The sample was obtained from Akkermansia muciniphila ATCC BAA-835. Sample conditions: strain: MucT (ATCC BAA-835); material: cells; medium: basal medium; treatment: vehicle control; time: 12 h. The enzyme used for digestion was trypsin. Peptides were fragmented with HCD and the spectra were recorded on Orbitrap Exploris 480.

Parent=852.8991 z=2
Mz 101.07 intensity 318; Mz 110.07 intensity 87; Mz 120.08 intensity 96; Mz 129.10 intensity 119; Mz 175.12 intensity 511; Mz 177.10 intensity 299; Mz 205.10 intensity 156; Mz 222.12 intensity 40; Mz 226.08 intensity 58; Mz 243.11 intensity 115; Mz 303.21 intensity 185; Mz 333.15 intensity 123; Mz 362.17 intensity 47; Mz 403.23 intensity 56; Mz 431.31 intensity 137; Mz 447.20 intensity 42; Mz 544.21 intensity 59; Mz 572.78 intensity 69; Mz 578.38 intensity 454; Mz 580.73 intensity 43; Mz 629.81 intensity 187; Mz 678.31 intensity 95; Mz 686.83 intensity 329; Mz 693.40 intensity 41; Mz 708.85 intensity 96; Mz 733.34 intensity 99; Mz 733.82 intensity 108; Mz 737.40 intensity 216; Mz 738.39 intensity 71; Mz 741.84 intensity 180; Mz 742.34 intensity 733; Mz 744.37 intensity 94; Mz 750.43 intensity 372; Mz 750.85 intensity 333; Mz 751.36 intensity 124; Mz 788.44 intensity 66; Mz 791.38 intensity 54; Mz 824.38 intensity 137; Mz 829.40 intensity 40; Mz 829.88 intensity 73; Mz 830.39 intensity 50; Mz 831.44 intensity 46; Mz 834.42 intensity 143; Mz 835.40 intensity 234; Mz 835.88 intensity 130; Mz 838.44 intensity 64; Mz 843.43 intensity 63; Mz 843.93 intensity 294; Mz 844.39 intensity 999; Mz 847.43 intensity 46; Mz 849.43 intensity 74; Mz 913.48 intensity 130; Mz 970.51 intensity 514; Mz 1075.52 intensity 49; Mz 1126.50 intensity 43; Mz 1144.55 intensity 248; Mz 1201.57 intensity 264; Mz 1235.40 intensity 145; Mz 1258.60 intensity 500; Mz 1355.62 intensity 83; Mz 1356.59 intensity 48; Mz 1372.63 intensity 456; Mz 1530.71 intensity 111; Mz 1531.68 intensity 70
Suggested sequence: GFQNGGC[Propionamide]GYGDFKKR
Est. probability: 0.90
Modifications: propionamide on C7
Elemental formula: C74H109N23O22S
Monoisotopic mass: 1703.7838 Da
Mass error: -0.1 ppm
Matched intensity: 72%
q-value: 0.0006
From protein: Tryptophan--tRNA ligase (trpS, B2ULC6)
Protein's organism: Akkermansia muciniphila
Observed mass: 1703.784 Da
Order not fixed by the main ion series: none
Fragment annotation: {"175.12": "y1", "303.21": "y2", "431.31": "y3", "578.38": "y4", "693.40": "y5", "750.43": "y6", "913.48": "y7", "970.51": "y8", "1144.55": "y9", "572.78": "y9^2+", "1201.57": "y10", "1258.60": "y11", "629.81": "y11^2+", "1372.63": "y12", "686.83": "y12^2+", "750.85": "y13^2+", "824.38": "y14^2+", "205.10": "b2", "333.15": "b3", "447.20": "b4", "1355.62": "y12-NH3", "678.31": "y12-NH3^2+", "741.84": "y13-H2O^2+", "742.34": "y13-NH3^2+", "544.21": "b6-NH3", "177.10": "a2", "844.39": "parent-NH3^2+", "243.11": "int(QN)", "101.07": "imm. Q", "120.08": "imm. F"}